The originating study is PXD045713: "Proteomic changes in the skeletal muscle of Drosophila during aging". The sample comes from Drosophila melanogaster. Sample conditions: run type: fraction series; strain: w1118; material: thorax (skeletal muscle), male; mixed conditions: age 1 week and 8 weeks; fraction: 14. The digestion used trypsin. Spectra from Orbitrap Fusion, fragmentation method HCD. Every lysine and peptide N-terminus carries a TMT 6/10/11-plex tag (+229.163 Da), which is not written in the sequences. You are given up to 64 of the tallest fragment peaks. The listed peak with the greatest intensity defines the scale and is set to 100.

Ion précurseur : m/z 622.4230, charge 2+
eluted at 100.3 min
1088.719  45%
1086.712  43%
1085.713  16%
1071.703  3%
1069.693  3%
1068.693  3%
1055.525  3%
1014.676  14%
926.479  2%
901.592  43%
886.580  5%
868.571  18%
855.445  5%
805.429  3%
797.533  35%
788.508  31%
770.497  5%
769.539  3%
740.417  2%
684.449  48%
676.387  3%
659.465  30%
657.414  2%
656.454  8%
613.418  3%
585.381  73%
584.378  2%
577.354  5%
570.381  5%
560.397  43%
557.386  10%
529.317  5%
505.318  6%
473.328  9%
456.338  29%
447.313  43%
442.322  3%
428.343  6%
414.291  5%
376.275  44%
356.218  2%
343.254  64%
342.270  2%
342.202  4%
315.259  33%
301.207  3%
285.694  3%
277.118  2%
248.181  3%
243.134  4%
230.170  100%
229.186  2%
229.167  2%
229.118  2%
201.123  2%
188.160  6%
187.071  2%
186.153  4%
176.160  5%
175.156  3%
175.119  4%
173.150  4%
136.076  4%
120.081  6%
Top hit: LLEVLAK [high, 99%]
PTMs: only the fixed ones
Theoretical neutral mass: 1242.8317 Da
Error: -0.2 ppm
Intensity explained: 73%
Fragment matches: {"201.123": "EV-CO internal", "229.118": "EV internal", "230.170": "whole tag", "243.134": "LE internal", "315.259": "a1", "342.202": "LEV internal", "343.254": "b1", "376.275": "y1", "428.343": "a2", "447.313": "y2", "456.338": "b2", "557.386": "a3", "560.397": "y3", "585.381": "b3", "613.418": "precursor-H2O^2+", "656.454": "a4", "659.465": "y4", "684.449": "b4", "769.539": "a5", "770.497": "y5-H2O", "788.508": "y5", "797.533": "b5", "868.571": "b6", "901.592": "y6"}